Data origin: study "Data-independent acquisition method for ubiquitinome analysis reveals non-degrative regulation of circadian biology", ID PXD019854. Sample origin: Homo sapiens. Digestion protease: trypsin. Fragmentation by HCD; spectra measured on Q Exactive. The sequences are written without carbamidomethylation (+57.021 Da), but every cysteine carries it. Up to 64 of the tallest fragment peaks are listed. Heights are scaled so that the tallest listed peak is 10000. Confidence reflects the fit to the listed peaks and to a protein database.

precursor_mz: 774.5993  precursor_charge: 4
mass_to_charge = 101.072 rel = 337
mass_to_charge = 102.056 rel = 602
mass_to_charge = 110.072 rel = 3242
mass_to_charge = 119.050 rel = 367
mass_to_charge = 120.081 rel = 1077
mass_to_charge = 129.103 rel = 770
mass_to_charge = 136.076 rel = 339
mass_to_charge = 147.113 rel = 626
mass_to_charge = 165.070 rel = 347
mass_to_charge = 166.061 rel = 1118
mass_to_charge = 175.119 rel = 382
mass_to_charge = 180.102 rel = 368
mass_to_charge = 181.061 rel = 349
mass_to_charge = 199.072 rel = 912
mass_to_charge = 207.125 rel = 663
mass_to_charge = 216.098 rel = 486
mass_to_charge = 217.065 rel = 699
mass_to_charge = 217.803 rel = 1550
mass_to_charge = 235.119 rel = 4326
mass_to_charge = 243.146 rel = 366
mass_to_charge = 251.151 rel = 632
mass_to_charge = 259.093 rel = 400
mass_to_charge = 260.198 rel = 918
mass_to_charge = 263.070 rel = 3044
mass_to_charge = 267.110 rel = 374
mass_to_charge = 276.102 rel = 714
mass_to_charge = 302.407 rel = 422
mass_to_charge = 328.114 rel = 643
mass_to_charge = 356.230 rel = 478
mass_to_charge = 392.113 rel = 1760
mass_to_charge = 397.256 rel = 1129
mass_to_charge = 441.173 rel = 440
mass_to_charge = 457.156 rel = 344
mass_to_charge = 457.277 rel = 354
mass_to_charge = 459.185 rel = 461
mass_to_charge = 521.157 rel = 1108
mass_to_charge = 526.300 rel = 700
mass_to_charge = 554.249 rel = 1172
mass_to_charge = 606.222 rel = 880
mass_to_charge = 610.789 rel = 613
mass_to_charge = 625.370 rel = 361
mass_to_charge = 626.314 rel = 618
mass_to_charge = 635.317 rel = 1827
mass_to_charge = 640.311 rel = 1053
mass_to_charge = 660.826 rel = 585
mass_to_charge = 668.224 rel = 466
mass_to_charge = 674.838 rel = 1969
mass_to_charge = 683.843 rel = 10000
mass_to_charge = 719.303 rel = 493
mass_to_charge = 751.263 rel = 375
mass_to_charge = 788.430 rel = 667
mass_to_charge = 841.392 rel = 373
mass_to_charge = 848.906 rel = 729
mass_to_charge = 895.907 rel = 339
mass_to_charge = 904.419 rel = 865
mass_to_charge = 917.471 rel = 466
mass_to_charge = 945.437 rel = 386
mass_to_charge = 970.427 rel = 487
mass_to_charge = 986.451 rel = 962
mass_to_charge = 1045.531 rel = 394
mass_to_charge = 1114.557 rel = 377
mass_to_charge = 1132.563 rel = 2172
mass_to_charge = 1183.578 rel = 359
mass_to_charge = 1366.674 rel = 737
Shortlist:
* M[+15.9949]DEEFTK[+114.0429]IM[+15.9949]QNTDPHSQEYVEHLK | confident
Modifications: oxidation on M1, a diglycine remnant of ubiquitin on K7 and oxidation on M9 | Formula: C131H199N35O48S2 | Explained intensity: 79% | Bond coverage: 17 of 23 | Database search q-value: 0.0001 | Precursor neutral mass: 3094.368 Da | Residues the ladder does not order: M1-D2, T6-I8, M9-Q10, N11-D13
Peak assignments: {"y(1)": 147.11, "y(2)": 260.20, "y(3)": 397.26, "y(4)": 526.30, "y(5)": 625.37, "y(6)": 788.43, "y(7)": 917.47, "y(8)": 1045.53, "y(9)": 1132.56, "y(10)++": 635.32, "y(11)": 1366.67, "y(11)++": 683.84, "y(14)++": 848.91, "y(16)++": 986.45, "b(2)": 263.07, "b(3)": 392.11, "b(4)": 521.16, "b(5)": 668.22, "y(1)-H2O": 129.10, "y(9)-H2O": 1114.56, "y(10)-H2O++": 626.31, "y(11)-H2O++": 674.84, "y(15)-NH3++": 904.42, "b(2)-CH4SO": 199.07, "b(3)-CH4SO": 328.11, "b(4)-CH4SO": 457.16, "b(6)-H2O": 751.26, "int. PH-CO": 207.13, "int. NT": 216.10, "int. PH": 235.12, "int. HL": 251.15, "int. EE": 259.09, "int. EH": 267.11, "int. M[+15.9949]Q": 276.10, "int. K[+114.0429]I": 356.23, "int. TK[+114.0429]I": 457.28, "int. QNTD": 459.19, "Imm-Q": 101.07, "Imm-E": 102.06, "Imm-H": 110.07, "Imm-F": 120.08, "Imm-Y": 136.08}